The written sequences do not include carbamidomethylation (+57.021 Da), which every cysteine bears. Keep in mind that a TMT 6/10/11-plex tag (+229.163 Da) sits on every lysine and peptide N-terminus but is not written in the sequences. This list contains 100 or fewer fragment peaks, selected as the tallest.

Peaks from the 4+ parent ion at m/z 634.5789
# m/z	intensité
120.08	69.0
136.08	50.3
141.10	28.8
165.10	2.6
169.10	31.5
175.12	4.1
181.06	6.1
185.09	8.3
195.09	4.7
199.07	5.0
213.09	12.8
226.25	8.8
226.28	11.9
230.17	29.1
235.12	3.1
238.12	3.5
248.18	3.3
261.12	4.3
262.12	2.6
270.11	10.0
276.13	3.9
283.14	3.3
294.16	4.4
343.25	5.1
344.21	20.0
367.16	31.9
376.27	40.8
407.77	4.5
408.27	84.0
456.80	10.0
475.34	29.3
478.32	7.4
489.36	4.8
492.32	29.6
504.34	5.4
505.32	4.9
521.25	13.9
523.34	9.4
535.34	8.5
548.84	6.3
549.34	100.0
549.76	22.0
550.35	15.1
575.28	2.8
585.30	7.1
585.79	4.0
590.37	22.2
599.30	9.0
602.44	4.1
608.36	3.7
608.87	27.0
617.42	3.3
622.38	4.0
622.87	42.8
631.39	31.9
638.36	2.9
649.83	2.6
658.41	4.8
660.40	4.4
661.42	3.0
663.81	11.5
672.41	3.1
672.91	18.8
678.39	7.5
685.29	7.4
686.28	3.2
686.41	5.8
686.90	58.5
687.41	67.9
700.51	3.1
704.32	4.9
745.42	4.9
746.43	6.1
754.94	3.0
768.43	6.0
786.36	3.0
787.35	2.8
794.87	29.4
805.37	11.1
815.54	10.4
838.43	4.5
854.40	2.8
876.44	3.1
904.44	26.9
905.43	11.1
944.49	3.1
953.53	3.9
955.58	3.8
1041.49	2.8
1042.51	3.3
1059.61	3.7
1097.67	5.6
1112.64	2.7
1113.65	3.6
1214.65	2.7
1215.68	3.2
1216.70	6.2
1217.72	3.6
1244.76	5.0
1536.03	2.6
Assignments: 120.08 Imm-F, 687.41 y4, 376.27 y1, 794.87 b12(2+), 475.34 y2, 230.17 cleaved tag, 904.44 b6, 590.37 y3, 549.76 b8(2+), 344.21 y4(2+), 521.25 b7(2+), 663.81 b10(2+), 805.37 b5, 599.30 b9(2+), 704.32 b4, 294.16 internal-VHG, 876.44 a6, 786.36 b12-NH3(2+), 1041.49 b7, 787.35 b5-H2O, 575.28 b3
Leading candidate: CANETVHGVEFDFIPDVK
ID confidence: confident, 99%
Theoretical neutral mass: 2534.2881 Da
Precursor mass error: -0.6 ppm
Share of listed intensity explained: 32%
Bond coverage: 13 of 17
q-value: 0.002
Protein match: Phosphoserine aminotransferase (PSAT1, Q9Y617)
Protein's organism: Homo sapiens
Observed mass: 2534.286 Da
Cleavage: one end was not made by the enzyme
Stretches of unproven order: C1-N3, F11-D12, F13-I14

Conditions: Material from Homo sapiens was analysed. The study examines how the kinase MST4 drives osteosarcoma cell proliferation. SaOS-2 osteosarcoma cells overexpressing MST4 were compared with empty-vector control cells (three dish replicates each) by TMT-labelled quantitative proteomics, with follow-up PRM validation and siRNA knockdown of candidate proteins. Conditions of this sample: strain: SaOS-2; material: osteosarcoma cells; tmt mix: MST4 overexpression and empty vector control, three replicates each. The sample was digested using trypsin. Precursors were fragmented using HCD; instrument: Orbitrap Fusion.